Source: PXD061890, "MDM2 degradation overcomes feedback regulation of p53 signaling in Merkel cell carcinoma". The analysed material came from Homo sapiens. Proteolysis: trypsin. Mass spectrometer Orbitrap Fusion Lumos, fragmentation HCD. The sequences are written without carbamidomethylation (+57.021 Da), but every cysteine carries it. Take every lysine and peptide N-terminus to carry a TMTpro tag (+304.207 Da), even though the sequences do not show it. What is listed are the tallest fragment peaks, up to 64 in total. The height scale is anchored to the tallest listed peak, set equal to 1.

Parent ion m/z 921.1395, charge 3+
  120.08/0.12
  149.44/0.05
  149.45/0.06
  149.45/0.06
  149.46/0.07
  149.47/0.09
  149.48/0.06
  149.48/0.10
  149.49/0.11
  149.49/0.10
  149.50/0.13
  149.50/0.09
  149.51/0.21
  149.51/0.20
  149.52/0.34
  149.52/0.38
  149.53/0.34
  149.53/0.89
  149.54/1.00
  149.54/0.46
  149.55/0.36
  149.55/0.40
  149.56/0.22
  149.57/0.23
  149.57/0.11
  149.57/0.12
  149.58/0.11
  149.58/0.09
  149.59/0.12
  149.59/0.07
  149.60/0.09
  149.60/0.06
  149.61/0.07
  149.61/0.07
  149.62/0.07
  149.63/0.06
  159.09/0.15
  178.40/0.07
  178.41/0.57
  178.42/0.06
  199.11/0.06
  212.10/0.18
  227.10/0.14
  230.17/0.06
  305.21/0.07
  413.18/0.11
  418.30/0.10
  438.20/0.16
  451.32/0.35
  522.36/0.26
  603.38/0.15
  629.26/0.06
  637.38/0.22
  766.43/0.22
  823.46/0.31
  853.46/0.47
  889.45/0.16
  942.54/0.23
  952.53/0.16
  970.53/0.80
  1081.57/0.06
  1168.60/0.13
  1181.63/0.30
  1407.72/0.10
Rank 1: LGQYGFPNPEWSEVSEDAK
Estimated confidence: almost certain
PTMs: only the fixed ones; Bond coverage: 13 of 18; Species: Homo sapiens
Fragment assignments:
120.08	F immonium
159.09	W immonium
305.21	tag ion
413.18	internal-PEW
418.30	b1
438.20	internal-PNPE
451.32	y1
522.36	y2
603.38	b3
629.26	internal-PEWSE
637.38	y3
823.46	b5
853.46	y5
942.54	a6
952.53	y6
970.53	b6
1081.57	y7
1168.60	y8
1181.63	b8
1407.72	b10